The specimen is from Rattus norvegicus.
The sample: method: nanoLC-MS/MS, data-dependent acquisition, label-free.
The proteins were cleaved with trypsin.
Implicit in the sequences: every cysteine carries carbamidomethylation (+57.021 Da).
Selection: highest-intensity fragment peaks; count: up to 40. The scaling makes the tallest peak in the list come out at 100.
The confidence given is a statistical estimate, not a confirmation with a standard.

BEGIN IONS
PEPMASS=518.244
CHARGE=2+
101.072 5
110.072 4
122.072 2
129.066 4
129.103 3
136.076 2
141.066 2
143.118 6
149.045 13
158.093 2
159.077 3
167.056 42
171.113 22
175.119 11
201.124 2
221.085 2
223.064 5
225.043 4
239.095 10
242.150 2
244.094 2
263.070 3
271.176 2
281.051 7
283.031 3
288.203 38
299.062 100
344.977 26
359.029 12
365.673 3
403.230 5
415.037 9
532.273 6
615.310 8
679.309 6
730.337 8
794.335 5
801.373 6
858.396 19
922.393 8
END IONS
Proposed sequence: LGADM[Oxidation]EDLR
Confidence: 0.99
Calculated mass: 1034.4703 Da
Share of listed intensity explained: 37%
Bond coverage: 8 of 8
Measured neutral mass: 1034.473 Da
Residues whose order the peaks leave open: none
Marked peaks: 143.118: a2, 158.093: y1-NH3, 171.113: b2, 175.119: y1, 242.150: b3, 244.094: internal-GAD, 271.176: y2-NH3, 288.203: y2, 403.230: y3, 532.273: y4, 615.310: y5-CH4SO, 679.309: y5, 730.337: y6-CH4SO, 794.335: y6, 801.373: y7-CH4SO, 858.396: y8-CH4SO, 922.393: y8